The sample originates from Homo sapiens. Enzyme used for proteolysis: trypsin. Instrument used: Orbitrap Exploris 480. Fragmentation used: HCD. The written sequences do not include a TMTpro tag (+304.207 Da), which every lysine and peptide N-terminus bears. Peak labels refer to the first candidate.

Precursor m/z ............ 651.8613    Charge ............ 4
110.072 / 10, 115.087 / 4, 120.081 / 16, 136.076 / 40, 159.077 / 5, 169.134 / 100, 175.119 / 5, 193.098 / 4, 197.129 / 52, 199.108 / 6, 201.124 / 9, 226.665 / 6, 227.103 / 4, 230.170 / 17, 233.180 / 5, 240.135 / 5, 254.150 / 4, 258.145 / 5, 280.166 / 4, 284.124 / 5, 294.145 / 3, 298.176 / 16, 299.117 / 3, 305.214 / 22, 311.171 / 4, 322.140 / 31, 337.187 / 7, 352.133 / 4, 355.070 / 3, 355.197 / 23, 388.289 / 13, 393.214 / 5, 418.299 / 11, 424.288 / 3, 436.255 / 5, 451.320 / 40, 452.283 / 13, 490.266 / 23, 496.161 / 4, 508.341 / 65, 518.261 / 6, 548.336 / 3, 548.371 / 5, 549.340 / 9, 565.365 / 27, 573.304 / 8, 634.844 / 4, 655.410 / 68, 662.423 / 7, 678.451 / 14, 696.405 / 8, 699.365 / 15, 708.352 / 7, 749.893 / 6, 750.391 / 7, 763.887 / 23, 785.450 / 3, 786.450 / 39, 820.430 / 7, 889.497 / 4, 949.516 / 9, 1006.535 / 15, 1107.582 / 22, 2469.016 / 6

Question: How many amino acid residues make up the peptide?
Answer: 17 residues long.

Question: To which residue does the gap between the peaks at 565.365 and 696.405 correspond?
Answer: They sit 131.040 apart, and that matches methionine (M) (residue mass 131.040).

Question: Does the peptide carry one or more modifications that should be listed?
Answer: No, none.

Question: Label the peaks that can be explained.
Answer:
451.320 y1 +K
565.365 y2 +N
696.405 y3 +M
452.283 b1 +F
634.844 b8^2+
699.365 b9^2+ +E
763.887 b10^2+ +E
820.430 b11^2+ +L
548.336 y2-17
424.288 a1
120.081 imm. F
305.214 intact tag

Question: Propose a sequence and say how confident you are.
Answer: FRSETITEEELVGLMNK (very strong, 99%)